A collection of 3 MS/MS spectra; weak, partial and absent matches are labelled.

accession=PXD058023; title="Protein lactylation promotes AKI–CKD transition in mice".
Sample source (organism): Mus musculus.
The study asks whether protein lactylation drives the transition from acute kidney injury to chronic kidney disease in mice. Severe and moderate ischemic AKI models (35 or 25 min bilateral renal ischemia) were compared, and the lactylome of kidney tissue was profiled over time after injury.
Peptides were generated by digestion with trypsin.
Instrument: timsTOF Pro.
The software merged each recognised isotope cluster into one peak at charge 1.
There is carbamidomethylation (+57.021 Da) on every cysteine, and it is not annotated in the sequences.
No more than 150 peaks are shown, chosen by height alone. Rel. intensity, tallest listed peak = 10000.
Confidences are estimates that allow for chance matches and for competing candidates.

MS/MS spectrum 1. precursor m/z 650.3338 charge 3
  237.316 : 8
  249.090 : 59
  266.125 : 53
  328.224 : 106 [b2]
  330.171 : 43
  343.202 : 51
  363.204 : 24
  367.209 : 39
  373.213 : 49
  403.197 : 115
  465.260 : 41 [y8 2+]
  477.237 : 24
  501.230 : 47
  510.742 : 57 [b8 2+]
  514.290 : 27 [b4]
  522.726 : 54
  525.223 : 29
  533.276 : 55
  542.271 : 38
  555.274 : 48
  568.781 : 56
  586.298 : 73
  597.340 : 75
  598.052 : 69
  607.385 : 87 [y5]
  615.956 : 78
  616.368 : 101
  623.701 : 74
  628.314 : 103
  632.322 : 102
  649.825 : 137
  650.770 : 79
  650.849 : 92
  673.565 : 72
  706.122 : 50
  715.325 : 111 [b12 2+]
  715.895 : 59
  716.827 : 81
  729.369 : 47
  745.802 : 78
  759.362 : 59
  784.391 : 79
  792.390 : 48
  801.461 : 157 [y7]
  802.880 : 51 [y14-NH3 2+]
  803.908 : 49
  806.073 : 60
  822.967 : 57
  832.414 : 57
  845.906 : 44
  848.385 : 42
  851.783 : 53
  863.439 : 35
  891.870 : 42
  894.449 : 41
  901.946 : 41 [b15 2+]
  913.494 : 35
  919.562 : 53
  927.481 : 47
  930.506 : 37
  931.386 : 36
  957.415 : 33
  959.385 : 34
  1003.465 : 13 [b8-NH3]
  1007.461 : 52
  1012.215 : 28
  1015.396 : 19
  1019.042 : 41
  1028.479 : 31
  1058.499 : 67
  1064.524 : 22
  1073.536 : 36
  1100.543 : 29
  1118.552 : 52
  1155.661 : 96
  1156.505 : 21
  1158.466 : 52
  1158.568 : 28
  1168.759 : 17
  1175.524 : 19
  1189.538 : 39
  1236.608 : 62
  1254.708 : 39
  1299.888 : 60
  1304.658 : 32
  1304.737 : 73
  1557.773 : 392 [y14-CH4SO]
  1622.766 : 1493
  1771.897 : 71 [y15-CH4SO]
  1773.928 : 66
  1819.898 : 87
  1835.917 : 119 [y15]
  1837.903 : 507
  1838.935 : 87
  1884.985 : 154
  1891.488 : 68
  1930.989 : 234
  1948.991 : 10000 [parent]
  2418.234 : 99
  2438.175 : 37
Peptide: LK[+86.0368]GEM[+15.9949]MDLQHGSLFLK 0.20; else LK[+86.0368]GEMM[+15.9949]DLQHGSLFLK 0.20
The doubt is over which residue is modified.

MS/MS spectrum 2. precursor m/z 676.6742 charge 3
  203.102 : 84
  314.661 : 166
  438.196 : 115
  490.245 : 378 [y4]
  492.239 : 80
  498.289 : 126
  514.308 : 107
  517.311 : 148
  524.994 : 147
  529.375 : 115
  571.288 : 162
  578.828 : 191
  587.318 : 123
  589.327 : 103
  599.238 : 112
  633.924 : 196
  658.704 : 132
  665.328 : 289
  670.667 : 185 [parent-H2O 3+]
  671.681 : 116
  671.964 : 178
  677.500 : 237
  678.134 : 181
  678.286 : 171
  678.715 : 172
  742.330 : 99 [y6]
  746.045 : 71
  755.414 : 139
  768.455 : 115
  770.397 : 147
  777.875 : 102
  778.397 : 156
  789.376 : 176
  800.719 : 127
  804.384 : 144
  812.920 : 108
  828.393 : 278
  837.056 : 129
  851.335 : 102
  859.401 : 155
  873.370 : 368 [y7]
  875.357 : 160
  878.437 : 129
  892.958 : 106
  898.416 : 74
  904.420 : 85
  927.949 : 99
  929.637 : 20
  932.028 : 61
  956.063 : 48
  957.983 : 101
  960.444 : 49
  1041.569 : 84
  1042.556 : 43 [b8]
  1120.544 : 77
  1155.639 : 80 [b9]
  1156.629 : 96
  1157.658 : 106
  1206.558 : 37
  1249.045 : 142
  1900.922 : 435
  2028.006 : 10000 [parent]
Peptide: K[+86.0368]DGEWKVLIMDHPSMR 0.30; else KDGEWK[+86.0368]VLIMDHPSMR 0.10
The doubt is over which residue is modified.

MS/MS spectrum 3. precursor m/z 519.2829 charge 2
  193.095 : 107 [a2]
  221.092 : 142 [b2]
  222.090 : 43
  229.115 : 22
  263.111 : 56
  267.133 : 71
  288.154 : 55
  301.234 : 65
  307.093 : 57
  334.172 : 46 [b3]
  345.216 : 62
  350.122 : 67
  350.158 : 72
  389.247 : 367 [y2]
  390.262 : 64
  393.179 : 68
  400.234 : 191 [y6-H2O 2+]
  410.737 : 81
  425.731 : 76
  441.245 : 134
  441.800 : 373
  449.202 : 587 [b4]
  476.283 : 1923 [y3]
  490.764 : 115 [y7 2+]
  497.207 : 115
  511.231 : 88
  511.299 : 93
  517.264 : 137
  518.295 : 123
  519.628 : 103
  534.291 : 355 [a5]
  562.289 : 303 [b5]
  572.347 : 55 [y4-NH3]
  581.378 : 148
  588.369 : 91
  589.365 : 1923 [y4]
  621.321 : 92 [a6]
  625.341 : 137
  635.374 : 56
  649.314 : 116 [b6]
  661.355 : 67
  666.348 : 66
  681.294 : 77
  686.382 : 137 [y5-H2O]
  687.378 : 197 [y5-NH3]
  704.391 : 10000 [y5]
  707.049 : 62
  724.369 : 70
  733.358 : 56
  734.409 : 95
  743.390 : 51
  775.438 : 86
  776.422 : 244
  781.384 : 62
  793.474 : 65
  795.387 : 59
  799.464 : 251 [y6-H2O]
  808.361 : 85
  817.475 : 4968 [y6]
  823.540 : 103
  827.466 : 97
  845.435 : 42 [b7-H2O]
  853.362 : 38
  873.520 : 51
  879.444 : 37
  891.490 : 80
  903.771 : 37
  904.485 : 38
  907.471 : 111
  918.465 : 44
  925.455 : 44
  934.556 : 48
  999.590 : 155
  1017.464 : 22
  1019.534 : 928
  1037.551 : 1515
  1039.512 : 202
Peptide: GYIDLSK[+86.0368]R 0.90
Monoisotopic mass: 1036.5553 Da
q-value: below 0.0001
Species: Mus musculus
Stretches of unproven order: K7-R8